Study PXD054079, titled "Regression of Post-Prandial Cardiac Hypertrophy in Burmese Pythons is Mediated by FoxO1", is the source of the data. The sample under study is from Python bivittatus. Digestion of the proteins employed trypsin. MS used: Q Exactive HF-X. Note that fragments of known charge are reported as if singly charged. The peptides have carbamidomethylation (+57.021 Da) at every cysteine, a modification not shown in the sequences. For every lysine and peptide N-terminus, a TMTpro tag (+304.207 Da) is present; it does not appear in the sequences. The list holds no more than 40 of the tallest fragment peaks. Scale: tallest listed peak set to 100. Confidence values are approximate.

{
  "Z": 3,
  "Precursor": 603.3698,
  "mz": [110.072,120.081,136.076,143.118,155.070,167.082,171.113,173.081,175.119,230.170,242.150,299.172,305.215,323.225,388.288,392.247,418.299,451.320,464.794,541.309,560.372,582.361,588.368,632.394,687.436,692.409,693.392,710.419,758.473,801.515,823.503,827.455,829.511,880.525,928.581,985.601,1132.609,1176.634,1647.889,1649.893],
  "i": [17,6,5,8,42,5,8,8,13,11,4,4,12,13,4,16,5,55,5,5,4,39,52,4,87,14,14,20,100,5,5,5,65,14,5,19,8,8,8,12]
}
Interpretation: SPVVAAVGIQMK
How sure: secure, 99%
Competing matches: n/a
PTMs: only the fixed ones
Chemical formula: C69[13C]14H144N16[15N]4O21S
Matched intensity: 75%
Neutral mass: 1807.088 Da
Peak annotations: 143.118 [internal VA-CO] | 171.113 [internal VA] | 242.150 [internal IQ] | 299.172 [internal GIQ] | 305.215 [whole tag] | 392.247 [b1] | 451.320 [y1] | 560.372 [a3] | 582.361 [y2] | 588.368 [b3] | 687.436 [b4] | 692.409 [y3-H2O] | 693.392 [y3-NH3] | 710.419 [y3] | 758.473 [b5] | 801.515 [a6] | 823.503 [y4] | 829.511 [b6] | 880.525 [y5] | 928.581 [b7] | 985.601 [b8]